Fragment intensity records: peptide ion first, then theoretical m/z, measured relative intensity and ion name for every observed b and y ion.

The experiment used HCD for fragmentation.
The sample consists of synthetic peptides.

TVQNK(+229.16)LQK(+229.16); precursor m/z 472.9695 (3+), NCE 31
(201.123, 20)(b2) (329.182, 4)(b3) (376.276, 44)(y1) (400.745, 8)(b5 2+) (487.842, 20)(y4 2+) (504.334, 44)(y2) (544.863, 60)(y5 2+) (608.893, 100)(y6 2+) (617.418, 36)(y3)

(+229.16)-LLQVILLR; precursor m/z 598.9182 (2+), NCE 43
(175.119, 100)(y1) (288.203, 9)(y2) (343.254, 48)(b1) (401.287, 9)(y3) (456.338, 28)(b2) (514.371, 8)(y4) (584.397, 85)(b3) (613.440, 11)(y5) (683.465, 81)(b4) (741.498, 13)(y6)
(796.549, 41)(b5) (854.582, 27)(y7) (909.633, 13)(b6)

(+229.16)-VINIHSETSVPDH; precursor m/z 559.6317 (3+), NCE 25
(156.077, 100)(y1) (271.104, 12)(y2) (368.156, 88)(y3) (403.758, 47)(b5 2+) (447.274, 24)(b6 2+) (504.723, 18)(y9 2+) (511.795, 24)(b7 2+) (556.366, 35)(b3) (562.319, 29)(b8 2+) (605.835, 18)(b9 2+)
(655.369, 12)(b10 2+) (669.450, 65)(b4) (761.409, 29)(b12 2+) (784.347, 12)(y7) (871.379, 29)(y8)

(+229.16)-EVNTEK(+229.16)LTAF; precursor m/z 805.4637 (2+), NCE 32
(166.086, 2)(y1) (237.123, 2)(y2) (359.213, 54)(b1) (458.281, 25)(b2) (572.324, 19)(b3) (580.340, 56)(b6 2+) (636.882, 74)(b7 2+) (687.406, 100)(b8 2+) (722.924, 78)(b9 2+) (802.414, 33)(b5)
(808.513, 26)(y5) (937.556, 9)(y6) (1038.603, 11)(y7) (1152.646, 21)(y8) (1159.672, 4)(b6) (1251.715, 21)(y9)

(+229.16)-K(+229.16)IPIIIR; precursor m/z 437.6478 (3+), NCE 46
(175.119, 100)(y1) (288.203, 13)(y2) (294.218, 72)(b1 2+) (306.216, 4)(y5 2+) (350.760, 96)(b2 2+) (399.286, 19)(b3 2+) (401.287, 16)(y3) (455.828, 22)(b4 2+) (514.371, 10)(y4) (587.428, 18)(b1)
(611.424, 40)(y5) (700.512, 5)(b2) (724.508, 10)(y6)

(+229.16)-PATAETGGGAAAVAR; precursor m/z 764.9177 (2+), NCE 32
(175.119, 100)(y1) (246.156, 13)(y2) (327.223, 3)(b1) (345.224, 7)(y3) (398.260, 61)(b2) (416.262, 9)(y4) (499.308, 49)(b3) (570.345, 28)(b4) (615.357, 5)(y7) (672.379, 16)(y8)
(699.387, 48)(b5) (729.400, 28)(y9)

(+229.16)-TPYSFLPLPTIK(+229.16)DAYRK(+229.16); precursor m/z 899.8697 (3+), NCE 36
(331.218, 100)(b1) (376.276, 22)(y1) (383.742, 21)(y4 2+) (441.256, 2)(y5 2+) (532.377, 2)(y2) (591.334, 9)(b3) (619.885, 3)(y6 2+) (676.427, 3)(y7 2+) (678.366, 19)(b4) (695.440, 2)(y3)
(766.477, 30)(y4) (775.477, 33)(y9 2+) (825.434, 30)(b5) (832.019, 3)(y10 2+) (880.545, 54)(y11 2+) (909.052, 1)(b12 2+) (937.087, 10)(y12 2+) (938.518, 21)(b6) (966.566, 5)(b13 2+) (1002.085, 1)(b14 2+)
(1010.622, 4)(y13 2+) (1035.571, 2)(b7) (1054.138, 6)(y14 2+) (1135.669, 2)(y15 2+) (1148.655, 3)(b8) (1161.667, 1)(b16 2+) (1184.196, 21)(y16 2+) (1238.762, 2)(y6) (1351.846, 1)(y7) (1549.947, 7)(y9)
(1663.031, 1)(y10) (1760.083, 3)(y11)

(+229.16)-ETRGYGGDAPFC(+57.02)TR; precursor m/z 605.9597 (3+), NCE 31
(175.119, 17)(y1) (276.167, 2)(y2) (308.684, 7)(b3 2+) (337.195, 3)(b4 2+) (340.663, 13)(y5 2+) (359.213, 9)(b1) (376.181, 2)(y6 2+) (436.197, 3)(y3) (447.238, 2)(b6 2+) (533.262, 100)(b8 2+)
(568.780, 19)(b9 2+) (617.307, 7)(b10 2+) (680.318, 22)(y5) (690.841, 19)(b11 2+) (729.333, 15)(y13 2+) (751.356, 53)(y6) (770.856, 8)(b12 2+) (821.380, 7)(b13 2+) (866.383, 3)(y7) (923.404, 3)(y8)
(980.425, 7)(y9) (1065.516, 2)(b8) (1200.510, 5)(y11)

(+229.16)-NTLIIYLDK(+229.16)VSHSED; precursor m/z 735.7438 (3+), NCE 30
(350.119, 9)(y3) (487.178, 40)(y4) (515.772, 24)(y7 2+) (558.345, 29)(b3) (573.285, 8)(y8 2+) (574.210, 40)(y5) (671.429, 49)(b4) (673.279, 15)(y6) (711.359, 11)(y10 2+) (766.976, 80)(b9 2+)
(784.513, 47)(b5) (816.510, 91)(b10 2+) (860.026, 100)(b11 2+) (928.556, 11)(b12 2+) (947.576, 18)(b6) (1145.564, 16)(y8) (1175.687, 12)(b8)